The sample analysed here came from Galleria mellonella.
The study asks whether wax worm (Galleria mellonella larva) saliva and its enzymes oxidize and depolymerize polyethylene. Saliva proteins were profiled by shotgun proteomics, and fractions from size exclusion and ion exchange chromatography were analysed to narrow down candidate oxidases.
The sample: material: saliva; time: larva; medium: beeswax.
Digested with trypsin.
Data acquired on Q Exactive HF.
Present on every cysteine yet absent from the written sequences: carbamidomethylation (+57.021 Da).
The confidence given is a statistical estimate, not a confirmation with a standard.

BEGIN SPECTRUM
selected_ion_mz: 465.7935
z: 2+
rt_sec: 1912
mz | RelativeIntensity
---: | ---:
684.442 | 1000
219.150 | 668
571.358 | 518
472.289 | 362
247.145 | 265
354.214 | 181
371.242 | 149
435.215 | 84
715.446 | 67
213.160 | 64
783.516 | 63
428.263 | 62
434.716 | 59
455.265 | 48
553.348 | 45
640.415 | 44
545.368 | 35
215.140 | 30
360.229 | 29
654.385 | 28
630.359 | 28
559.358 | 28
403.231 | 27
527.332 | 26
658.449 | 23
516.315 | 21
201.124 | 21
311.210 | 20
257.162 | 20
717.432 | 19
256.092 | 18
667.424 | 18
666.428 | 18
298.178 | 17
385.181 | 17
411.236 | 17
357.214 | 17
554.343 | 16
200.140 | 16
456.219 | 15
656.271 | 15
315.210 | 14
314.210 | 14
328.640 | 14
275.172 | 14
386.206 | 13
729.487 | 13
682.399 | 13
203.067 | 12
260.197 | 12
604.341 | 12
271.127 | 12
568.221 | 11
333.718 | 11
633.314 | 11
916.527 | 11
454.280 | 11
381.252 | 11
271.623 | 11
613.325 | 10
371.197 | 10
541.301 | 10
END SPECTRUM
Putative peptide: FVIVTPVR
ID confidence: very strong
Mods: none
Chemical formula: C45H75N11O10
Explained intensity: 78%
Bonds covered: 5 of 7
Precursor neutral mass: 929.572 Da
Termini: one end was not made by the enzyme
Fragment matches: 684.442 -> y6 | 219.150 -> a2 | 571.358 -> y5 | 472.289 -> y4 | 247.145 -> b2 | 354.214 -> y3-NH3 | 371.242 -> y3 | 213.160 -> int. VI | 783.516 -> y7 | 455.265 -> y4-NH3 | 553.348 -> y5-H2O | 360.229 -> b3 | 201.124 -> int. VT | 257.162 -> y2-NH3 | 666.428 -> y6-H2O | 298.178 -> int. VTP | 314.210 -> int. IVT | 333.718 -> y6-H2O++ | 454.280 -> y4-H2O